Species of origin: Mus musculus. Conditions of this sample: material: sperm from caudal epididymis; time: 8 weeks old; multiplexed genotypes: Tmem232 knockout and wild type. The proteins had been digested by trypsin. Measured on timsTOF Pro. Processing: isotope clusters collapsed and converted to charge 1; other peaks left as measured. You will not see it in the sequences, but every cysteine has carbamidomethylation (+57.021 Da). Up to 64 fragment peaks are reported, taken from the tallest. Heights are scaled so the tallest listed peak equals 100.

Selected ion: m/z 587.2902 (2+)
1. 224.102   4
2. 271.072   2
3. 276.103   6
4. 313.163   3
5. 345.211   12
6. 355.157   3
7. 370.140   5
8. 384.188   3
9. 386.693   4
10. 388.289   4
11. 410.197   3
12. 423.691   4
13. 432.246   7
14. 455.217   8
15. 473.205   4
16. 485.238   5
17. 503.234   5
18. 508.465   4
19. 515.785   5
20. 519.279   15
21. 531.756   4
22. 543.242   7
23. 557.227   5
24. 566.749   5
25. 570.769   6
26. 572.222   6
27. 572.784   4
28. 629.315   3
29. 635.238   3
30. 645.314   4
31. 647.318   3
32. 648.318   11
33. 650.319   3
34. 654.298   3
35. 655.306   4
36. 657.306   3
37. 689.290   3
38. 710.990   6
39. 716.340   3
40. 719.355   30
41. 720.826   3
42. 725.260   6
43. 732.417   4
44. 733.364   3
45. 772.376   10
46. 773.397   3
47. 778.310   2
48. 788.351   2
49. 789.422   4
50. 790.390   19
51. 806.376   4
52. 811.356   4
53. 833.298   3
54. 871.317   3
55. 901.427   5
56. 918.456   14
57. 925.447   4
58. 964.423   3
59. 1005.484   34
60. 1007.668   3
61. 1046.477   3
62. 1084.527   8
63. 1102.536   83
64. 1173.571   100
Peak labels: 345.21: y3 +PTK, 432.25: y4 +S, 519.28: y5 +S, 648.32: y6 +E, 719.36: y7 +A, 790.39: y8 +A, 918.46: y9 +Q, 1005.48: y10 +S, 1102.54: y11 +P, 384.19: b4, 455.22: b5 +A, 655.31: b7 +AE, 772.38: y8-H2O, 386.69: y8-H2O++, 901.43: y9-NH3, 1084.53: y11-H2O, 811.36: b9-H2O, 1173.57: prec
Peptide matches:
1. APSQAAESSPTK, 99%
Modifications: none
Molecular formula: C48H80N14O20
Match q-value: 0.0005
Protein match: RalBP1-associated Eps domain-containing protein 2 (Reps2, Q80XA6)
Precursor neutral mass: 1172.566 Da
Residues the ladder does not order: P10-K12